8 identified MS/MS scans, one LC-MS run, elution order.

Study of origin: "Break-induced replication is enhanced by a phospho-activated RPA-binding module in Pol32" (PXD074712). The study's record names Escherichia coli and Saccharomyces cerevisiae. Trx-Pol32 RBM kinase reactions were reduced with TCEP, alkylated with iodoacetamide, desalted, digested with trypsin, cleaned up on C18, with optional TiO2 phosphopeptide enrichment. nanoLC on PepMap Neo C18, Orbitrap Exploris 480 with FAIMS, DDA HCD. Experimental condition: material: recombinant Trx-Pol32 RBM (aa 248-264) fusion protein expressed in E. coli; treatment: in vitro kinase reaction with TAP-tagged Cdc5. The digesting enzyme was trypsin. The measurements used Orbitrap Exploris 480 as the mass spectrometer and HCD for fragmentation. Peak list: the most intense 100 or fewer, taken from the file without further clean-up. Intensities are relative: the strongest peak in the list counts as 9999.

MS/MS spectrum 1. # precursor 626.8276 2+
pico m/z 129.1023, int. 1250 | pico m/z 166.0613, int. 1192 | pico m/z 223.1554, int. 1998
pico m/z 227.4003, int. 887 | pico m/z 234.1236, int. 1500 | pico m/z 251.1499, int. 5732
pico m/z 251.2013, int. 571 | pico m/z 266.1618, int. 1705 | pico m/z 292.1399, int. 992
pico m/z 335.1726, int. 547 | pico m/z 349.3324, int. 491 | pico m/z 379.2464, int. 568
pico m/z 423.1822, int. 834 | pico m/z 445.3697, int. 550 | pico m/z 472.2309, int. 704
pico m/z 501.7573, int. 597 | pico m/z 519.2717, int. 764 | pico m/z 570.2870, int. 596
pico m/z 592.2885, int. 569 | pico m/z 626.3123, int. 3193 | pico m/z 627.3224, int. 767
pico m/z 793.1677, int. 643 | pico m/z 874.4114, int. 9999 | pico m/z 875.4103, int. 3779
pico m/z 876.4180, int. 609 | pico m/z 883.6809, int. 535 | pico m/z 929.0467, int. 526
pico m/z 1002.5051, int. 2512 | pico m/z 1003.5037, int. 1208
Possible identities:
#1 LHKPEEAAAMR	0.90
Fragment matches: y5 at 519.2717, y8 at 874.4114, y9 at 1002.5051, y9++ at 501.7573, y10++ at 570.2870, b2 at 251.1499, b3 at 379.2464, a2 at 223.1554, int. HK at 266.1618, y8 iso1 at 875.4103, y8 iso2 at 876.4180, y9 iso1 at 1003.5037

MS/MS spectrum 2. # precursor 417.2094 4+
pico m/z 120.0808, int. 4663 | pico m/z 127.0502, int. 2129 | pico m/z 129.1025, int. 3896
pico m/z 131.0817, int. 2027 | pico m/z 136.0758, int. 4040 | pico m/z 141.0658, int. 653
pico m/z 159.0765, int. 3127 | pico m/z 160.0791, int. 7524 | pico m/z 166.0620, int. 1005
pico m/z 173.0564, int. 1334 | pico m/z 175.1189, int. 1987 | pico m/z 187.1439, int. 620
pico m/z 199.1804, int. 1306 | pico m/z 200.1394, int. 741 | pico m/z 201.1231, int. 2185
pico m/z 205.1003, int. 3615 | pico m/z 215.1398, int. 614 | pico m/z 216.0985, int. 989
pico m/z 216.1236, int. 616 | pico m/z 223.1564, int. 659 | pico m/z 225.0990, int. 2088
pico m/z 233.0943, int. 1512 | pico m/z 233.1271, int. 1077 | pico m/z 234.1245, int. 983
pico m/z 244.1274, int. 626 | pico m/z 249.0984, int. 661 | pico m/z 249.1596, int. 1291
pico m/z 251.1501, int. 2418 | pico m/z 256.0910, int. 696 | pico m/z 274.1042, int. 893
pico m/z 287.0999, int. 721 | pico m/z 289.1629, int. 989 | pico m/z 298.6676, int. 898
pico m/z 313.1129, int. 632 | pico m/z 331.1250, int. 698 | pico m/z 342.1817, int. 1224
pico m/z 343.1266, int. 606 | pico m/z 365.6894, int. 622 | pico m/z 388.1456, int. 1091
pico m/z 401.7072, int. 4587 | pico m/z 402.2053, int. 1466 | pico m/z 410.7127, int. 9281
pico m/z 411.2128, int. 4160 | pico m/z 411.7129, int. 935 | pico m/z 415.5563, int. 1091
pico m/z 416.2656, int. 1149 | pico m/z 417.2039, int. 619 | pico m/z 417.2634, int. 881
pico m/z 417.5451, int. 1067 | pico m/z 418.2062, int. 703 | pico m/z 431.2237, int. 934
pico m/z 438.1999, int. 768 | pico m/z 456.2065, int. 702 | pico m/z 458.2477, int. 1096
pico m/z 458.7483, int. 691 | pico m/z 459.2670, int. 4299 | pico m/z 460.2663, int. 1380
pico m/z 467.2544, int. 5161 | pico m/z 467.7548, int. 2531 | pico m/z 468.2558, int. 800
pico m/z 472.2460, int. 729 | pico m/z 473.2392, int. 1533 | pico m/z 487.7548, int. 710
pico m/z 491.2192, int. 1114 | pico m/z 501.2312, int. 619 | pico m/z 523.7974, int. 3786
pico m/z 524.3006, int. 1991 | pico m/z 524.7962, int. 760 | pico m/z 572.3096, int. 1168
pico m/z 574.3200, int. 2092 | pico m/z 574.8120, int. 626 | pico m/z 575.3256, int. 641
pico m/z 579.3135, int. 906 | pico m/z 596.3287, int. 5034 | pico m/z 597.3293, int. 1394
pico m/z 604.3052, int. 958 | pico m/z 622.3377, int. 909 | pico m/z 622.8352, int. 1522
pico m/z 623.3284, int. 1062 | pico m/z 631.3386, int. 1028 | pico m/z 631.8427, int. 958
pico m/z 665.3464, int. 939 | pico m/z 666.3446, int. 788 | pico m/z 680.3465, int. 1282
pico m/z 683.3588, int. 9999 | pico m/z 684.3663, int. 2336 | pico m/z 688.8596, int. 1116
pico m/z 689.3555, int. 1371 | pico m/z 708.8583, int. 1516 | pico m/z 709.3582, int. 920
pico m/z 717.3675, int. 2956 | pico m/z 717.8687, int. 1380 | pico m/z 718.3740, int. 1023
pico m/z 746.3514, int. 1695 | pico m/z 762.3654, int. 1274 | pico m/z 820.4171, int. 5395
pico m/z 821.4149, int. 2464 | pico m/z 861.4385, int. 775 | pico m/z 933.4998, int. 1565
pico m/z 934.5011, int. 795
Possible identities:
#1 MTGDNTLIHSHGINR	0.99
Fragment matches: y1 at 175.1189, y2 at 289.1629, y4 at 459.2670, y5 at 596.3287, y5++ at 298.6676, y6 at 683.3588, y6++ at 342.1817, y7 at 820.4171, y7++ at 410.7127, y8 at 933.4998, y8++ at 467.2544, y9++ at 523.7974, y10++ at 574.3200, y11++ at 631.3386, y12++ at 688.8596, y13++ at 717.3675, b2 at 233.0943, b14++ at 746.3514, y6-H2O at 665.3464, y7-H2O++ at 401.7072, y8-H2O++ at 458.2477, y11-H2O++ at 622.3377, y11-NH3++ at 622.8352, y12-NH3++ at 680.3465, y13-NH3++ at 708.8583, a2 at 205.1003, int. TG-CO at 131.0817, int. TG-H2O at 141.0658, int. TG at 159.0765, int. GD at 173.0564, int. TL-CO at 187.1439, int. TL at 215.1398, int. NT at 216.0985, int. IH-CO at 223.1564, int. HS at 225.0990, int. IH at 251.1501, int. TGD-H2O at 256.0910, int. TGD at 274.1042, int. GDN at 287.0999, int. DNT-H2O at 313.1129, int. DNT at 331.1250, int. TGDN at 388.1456, y7-H2O++ iso1 at 402.2053, y7++ iso1 at 411.2128, y7++ iso2 at 411.7129, y8-H2O++ iso1 at 458.7483, y4 iso1 at 460.2663, y8++ iso1 at 467.7548, y8++ iso2 at 468.2558, y9++ iso1 at 524.3006, y5 iso1 at 597.3293, y11++ iso1 at 631.8427, y6-H2O iso1 at 666.3446, y6 iso1 at 684.3663, y12++ iso1 at 689.3555, y13-NH3++ iso1 at 709.3582, y13++ iso1 at 717.8687, y13++ iso2 at 718.3740, y7 iso1 at 821.4149, y8 iso1 at 934.5011

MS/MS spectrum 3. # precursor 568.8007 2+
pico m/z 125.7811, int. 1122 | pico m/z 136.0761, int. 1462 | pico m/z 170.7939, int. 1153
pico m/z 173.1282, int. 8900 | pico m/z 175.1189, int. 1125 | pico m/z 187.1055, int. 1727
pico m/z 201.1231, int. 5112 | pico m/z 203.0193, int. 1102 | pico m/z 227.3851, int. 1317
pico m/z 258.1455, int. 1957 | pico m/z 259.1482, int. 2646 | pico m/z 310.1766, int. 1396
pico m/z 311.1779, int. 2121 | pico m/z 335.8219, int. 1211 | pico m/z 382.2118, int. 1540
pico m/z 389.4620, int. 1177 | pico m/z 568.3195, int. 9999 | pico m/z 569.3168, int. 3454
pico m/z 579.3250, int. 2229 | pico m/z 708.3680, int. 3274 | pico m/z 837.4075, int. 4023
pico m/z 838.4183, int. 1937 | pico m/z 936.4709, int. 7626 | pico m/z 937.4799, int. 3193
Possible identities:
#1 TVVEEGSFLR	0.99
Fragment matches: y1 at 175.1189, y5 at 579.3250, y6 at 708.3680, y7 at 837.4075, y8 at 936.4709, b2 at 201.1231, a2 at 173.1282, y7 iso1 at 838.4183, y8 iso1 at 937.4799

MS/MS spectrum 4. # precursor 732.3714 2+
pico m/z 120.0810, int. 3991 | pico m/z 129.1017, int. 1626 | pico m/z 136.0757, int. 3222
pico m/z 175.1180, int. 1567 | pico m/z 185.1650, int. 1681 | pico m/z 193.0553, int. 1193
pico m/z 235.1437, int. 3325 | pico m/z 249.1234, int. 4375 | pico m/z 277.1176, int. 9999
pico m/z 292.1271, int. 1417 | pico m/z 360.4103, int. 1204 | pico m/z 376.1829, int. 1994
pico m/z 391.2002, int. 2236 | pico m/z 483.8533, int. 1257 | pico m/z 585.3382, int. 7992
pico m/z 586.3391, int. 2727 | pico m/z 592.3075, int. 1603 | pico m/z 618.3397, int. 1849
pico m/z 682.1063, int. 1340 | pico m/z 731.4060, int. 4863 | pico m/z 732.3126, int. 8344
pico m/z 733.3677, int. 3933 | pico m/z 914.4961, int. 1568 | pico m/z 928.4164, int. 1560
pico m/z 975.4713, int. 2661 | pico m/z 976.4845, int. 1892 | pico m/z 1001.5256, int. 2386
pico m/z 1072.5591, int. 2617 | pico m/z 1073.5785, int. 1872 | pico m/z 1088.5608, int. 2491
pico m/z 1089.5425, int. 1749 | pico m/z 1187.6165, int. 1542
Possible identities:
#1 FEVINNETEQLK	0.90
Fragment matches: y5 at 618.3397, y8 at 975.4713, y9 at 1088.5608, y10 at 1187.6165, b2 at 277.1176, b3 at 376.1829, y1-H2O at 129.1017, a2 at 249.1234, imm F at 120.0810

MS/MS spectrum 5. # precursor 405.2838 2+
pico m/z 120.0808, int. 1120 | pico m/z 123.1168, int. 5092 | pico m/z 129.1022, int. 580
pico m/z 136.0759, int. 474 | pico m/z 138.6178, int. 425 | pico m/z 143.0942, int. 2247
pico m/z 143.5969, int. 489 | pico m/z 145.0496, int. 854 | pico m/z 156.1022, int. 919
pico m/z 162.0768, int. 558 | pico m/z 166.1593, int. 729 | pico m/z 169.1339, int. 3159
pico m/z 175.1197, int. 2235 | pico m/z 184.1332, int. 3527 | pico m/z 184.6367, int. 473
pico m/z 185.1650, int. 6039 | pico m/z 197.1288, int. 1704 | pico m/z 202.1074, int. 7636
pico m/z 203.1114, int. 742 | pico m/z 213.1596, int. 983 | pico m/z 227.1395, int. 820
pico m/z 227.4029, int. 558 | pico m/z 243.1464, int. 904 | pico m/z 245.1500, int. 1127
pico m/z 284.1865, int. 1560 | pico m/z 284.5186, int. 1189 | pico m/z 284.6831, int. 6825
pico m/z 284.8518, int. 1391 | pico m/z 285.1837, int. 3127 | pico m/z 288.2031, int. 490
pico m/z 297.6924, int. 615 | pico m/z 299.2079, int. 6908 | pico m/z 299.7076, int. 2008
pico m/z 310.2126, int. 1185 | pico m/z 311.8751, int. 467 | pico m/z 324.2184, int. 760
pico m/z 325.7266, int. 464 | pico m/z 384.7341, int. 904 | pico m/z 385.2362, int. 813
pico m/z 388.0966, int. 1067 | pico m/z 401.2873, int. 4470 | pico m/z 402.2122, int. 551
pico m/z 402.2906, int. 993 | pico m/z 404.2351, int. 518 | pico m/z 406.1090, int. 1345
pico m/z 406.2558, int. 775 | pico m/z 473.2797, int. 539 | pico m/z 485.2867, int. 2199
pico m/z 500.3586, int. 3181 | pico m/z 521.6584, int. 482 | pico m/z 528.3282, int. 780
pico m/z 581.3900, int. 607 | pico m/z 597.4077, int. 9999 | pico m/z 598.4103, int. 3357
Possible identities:
#1 VLPVIIR	0.95
Fragment matches: y1 at 175.1197, y2 at 288.2031, y3 at 401.2873, y4 at 500.3586, y5 at 597.4077, y5++ at 299.2079, b2 at 213.1596, b3 at 310.2126, a2 at 185.1650, int. PV-CO at 169.1339, int. PV at 197.1288, y5++ iso1 at 299.7076, y3 iso1 at 402.2906, y5 iso1 at 598.4103

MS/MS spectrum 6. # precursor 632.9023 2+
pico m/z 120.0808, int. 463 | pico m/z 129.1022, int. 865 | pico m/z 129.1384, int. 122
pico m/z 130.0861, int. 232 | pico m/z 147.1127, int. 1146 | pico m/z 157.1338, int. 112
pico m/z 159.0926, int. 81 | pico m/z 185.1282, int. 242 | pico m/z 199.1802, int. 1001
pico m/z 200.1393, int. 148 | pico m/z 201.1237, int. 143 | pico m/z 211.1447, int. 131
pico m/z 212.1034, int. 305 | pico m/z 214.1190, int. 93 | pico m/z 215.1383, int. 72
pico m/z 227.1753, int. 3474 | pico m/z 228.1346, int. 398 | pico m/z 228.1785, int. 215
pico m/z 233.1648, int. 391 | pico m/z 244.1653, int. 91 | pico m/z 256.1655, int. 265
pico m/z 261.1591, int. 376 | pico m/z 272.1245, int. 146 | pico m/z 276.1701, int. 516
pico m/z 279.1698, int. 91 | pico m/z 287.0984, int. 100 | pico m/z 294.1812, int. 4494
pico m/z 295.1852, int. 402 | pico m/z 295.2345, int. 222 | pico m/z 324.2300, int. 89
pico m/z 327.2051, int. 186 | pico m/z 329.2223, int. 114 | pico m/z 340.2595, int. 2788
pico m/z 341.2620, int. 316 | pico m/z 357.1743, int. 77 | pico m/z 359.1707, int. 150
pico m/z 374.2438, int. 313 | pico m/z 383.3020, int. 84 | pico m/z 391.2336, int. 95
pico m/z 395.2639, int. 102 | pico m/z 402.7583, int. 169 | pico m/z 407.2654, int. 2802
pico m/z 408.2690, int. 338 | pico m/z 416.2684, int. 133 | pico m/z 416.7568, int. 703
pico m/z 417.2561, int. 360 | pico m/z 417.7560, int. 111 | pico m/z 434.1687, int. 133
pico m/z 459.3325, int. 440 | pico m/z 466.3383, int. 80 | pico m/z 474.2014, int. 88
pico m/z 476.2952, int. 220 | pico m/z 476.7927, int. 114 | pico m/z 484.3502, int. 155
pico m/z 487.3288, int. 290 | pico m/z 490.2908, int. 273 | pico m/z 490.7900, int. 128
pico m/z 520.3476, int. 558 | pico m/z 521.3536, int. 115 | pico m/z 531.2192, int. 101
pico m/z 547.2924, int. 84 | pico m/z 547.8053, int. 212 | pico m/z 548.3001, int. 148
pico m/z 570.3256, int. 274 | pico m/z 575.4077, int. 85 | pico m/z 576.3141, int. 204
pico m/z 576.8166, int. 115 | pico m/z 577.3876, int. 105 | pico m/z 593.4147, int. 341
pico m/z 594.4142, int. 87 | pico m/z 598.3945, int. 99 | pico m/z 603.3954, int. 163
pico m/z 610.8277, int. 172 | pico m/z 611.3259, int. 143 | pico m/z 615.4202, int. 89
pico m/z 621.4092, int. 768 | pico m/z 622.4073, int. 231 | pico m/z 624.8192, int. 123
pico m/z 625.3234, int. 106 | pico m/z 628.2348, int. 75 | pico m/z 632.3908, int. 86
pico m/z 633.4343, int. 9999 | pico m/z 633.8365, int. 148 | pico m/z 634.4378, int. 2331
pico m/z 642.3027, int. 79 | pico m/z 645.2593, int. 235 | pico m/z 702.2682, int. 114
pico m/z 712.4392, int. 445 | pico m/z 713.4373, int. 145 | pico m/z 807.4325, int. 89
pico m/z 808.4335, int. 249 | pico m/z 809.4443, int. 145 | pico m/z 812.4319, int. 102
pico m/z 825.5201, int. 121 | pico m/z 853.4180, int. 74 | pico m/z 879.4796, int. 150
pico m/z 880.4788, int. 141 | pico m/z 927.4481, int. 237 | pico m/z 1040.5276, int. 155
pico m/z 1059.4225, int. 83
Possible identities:
#1 LAAALLPLLANGK	0.90
Fragment matches: y1 at 147.1127, y7 at 712.4392, y8 at 825.5201, b2 at 185.1282, b3 at 256.1655, b4 at 327.2051, y1-H2O at 129.1022, y1-NH3 at 130.0861, a2 at 157.1338, y7 iso1 at 713.4373

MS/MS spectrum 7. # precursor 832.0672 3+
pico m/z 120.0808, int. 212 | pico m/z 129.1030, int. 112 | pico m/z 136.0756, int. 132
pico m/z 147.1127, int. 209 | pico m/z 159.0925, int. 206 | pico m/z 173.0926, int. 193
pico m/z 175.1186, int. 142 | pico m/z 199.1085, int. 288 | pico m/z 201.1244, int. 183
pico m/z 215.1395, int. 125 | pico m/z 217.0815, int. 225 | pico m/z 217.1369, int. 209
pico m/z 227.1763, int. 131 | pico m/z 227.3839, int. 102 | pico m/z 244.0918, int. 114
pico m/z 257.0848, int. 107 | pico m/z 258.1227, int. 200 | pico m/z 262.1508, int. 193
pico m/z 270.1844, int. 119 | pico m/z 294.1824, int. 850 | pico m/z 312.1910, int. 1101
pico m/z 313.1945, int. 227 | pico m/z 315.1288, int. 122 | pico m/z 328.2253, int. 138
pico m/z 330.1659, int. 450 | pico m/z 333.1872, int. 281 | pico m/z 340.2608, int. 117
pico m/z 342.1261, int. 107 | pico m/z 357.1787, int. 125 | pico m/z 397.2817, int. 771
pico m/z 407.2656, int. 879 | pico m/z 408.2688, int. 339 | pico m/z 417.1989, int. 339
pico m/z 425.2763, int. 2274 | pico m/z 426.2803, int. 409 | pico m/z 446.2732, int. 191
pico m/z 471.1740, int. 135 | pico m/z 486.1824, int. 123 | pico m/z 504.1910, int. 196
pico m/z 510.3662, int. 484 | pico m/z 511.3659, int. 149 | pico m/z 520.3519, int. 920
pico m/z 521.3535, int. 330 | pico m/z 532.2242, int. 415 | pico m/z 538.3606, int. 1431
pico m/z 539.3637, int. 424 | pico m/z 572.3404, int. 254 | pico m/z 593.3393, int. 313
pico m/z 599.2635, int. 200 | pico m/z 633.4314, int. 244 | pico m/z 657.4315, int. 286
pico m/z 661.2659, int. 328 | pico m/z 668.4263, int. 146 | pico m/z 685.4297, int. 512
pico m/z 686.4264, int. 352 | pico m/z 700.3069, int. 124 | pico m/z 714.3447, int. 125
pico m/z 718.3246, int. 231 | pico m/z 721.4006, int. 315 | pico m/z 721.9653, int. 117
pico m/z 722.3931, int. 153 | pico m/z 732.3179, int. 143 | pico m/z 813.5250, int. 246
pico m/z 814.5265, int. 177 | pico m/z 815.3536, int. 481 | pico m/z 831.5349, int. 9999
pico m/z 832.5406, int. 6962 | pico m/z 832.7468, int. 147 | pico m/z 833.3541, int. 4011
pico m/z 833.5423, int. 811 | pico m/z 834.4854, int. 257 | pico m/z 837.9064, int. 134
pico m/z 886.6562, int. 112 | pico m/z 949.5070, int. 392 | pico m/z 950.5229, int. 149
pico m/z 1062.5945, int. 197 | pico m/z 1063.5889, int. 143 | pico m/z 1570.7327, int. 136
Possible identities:
#1 WALMTETPDEEELDLQFLASR	0.90
Fragment matches: y1 at 175.1186, y2 at 262.1508, y3 at 333.1872, y4 at 446.2732, y5 at 593.3393, y6 at 721.4006, y7 at 834.4854, y8 at 949.5070, y9 at 1062.5945, b2 at 258.1227, imm F at 120.0808, imm W at 159.0925, y9 iso1 at 1063.5889

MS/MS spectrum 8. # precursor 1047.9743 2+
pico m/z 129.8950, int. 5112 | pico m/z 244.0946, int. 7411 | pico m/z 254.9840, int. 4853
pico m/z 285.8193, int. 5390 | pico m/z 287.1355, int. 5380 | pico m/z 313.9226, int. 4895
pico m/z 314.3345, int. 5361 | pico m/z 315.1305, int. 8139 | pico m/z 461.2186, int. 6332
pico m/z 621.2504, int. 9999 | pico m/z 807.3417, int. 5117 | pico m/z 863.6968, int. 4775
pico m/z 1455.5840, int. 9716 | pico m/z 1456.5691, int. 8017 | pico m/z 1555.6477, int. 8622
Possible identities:
#1 ADGAILVDFWAEWC[Carbamidomethyl]GPC[Carbamidomethyl]K	0.90
Fragment matches: y4 at 461.2186, y5 at 621.2504, y11 at 1455.5840, b3 at 244.0946, b4 at 315.1305, a4 at 287.1355